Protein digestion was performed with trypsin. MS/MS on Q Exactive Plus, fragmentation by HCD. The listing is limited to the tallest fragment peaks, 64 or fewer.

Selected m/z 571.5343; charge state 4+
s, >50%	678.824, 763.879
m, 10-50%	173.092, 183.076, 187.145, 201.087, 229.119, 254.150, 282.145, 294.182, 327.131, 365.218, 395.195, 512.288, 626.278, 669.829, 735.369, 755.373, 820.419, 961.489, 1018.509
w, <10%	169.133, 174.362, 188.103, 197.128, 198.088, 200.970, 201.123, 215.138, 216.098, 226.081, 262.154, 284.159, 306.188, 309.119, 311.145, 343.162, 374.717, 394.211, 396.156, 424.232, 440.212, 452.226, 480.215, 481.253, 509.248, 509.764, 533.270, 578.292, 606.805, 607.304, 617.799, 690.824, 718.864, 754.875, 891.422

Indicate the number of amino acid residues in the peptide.
Its length is 22 residues.

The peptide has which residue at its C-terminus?
Lysine, i.e. K.

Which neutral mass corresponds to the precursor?
The neutral mass is 2282.108 Da, from (m/z − 1.00728) × 4.

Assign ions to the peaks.
y15^2 763.879, y13^2 678.824, y9 1018.509, a2 173.092, internal TL-CO 187.145, b6-H2O 626.278, y2 294.182, y3 365.218, b3-H2O 282.145, y15-NH3^2 755.373, internal VE 229.119, b2 201.087, y14^2 735.369, y4 512.288, b2-H2O 183.076, y8 961.489, y16^2 820.419, y13-H2O^2 669.829, y10^2 578.292, internal NT 216.098, y11^2 isotope 607.304, internal VE-CO 201.123, y11^2 606.805, internal NT-CO 188.103, internal VEN 343.162, y9^2 509.764, y15-H2O^2 754.875, internal TL 215.138, internal NT-H2O 198.088, y8^2 481.253, internal TL-H2O 197.128

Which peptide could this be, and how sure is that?
EAVENTLGIGSGHGPTNHFAFK, 99%